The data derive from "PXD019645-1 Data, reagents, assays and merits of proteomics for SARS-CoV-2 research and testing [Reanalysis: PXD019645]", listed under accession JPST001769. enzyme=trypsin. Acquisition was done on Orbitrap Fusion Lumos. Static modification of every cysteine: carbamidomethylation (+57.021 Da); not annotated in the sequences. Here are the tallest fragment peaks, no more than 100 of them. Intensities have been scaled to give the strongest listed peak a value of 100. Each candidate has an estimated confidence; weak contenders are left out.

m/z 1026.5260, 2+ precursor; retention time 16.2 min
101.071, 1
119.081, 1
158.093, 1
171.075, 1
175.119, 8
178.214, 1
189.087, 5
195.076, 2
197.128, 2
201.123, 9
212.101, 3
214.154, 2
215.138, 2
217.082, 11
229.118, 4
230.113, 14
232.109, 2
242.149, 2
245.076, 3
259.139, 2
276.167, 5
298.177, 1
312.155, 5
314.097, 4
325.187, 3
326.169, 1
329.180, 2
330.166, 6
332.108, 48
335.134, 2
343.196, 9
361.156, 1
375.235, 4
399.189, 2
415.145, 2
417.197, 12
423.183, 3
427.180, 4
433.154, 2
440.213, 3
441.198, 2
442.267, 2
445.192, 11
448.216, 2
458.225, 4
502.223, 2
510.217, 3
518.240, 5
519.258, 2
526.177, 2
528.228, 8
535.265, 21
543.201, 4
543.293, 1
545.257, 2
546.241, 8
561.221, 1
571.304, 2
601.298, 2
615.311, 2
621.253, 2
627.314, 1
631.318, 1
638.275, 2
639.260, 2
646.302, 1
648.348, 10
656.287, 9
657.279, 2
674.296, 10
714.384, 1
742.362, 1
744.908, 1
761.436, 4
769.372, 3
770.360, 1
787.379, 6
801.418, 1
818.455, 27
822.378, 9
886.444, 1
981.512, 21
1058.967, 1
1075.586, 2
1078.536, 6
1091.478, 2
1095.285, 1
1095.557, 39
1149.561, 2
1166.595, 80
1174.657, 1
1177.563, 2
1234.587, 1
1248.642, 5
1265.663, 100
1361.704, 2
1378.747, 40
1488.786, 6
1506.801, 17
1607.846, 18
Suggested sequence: SEDITQIVANYGLICVTR
Posterior probability: 0.99
Other candidates: none in contention
Mods: only the fixed ones; Formula: C88H146N24O30S; Calculated mass: 2051.0357 Da; Error: +0.8 ppm; Bonds covered: 16 of 17; Measured neutral mass: 2051.037 Da
Fragment assignments:
  101.071 imm(Q)
  158.093 y1-17
  175.119 y1
  189.087 a2
  197.128 internal IT-18
  201.123 internal VT
  212.101 internal TQ-18
  214.154 internal QI-28
  215.138 internal IT
  217.082 b2
  229.118 internal DI
  230.113 internal TQ
  242.149 internal QI
  245.076 internal ED
  259.139 y2-17
  276.167 y2
  312.155 internal DIT-18
  314.097 b3-18
  325.187 internal ITQ-18
  330.166 internal DIT
  332.108 b3
  335.134 internal NYG
  343.196 internal ITQ
  375.235 y3
  417.197 a4
  427.180 b4-18
  442.267 internal TQIV
  445.192 b4
  448.216 internal VANY
  458.225 internal DITQ
  518.240 y4-17
  528.228 b5-18
  535.265 y4
  546.241 b5
  631.318 y5-17
  646.302 a6
  648.348 y5
  656.287 b6-18
  657.279 b6-17
  674.296 b6
  744.908 y13-18^2
  761.436 y6
  769.372 b7-18
  770.360 b7-17
  787.379 b7
  801.418 y7-17
  818.455 y7
  886.444 b8
  981.512 y8
  1078.536 y9-17
  1095.557 y9
  1149.561 y10-17
  1166.595 y10
  1234.587 b11
  1248.642 y11-17
  1265.663 y11
  1361.704 y12-17
  1378.747 y12
  1488.786 y13-18
  1506.801 y13
  1607.846 y14